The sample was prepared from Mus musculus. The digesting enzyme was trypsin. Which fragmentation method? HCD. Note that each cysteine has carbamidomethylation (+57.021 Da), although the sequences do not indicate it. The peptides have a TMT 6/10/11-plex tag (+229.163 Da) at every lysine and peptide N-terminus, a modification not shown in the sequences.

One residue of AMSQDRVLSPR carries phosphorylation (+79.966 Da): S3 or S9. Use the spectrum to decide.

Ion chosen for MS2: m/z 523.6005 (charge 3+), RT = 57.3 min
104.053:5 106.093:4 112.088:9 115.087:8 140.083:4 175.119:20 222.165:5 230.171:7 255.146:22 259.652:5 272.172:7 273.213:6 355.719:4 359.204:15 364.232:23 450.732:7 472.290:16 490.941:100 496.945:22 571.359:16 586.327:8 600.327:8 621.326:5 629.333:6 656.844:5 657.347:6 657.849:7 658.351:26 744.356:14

With the modification on S3 there is a fit to y_6++ at 364.232, y_4 at 472.290 and y_5 at 571.359; with it on S9 there is not. S3 carries the modification: AMS(ph)QDRVLSPR.

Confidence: 99%
Peaks accounted for: 490.941 -> p-H3PO4+++, 364.232 -> y_6++, 255.146 -> y_2-NH3, 175.119 -> y_1, 472.290 -> y_4, 571.359 -> y_5, 359.204 -> y_3, 744.356 -> b_5-H3PO4, 112.088 -> Imm-R-NH3, 600.327 -> b_9-H3PO4++, 450.732 -> b_6-H3PO4++, 230.171 -> cleaved tag, 272.172 -> y_2, 273.213 -> a_1, 629.333 -> b_4-H3PO4, 104.053 -> Imm-M, 355.719 -> y_6-NH3++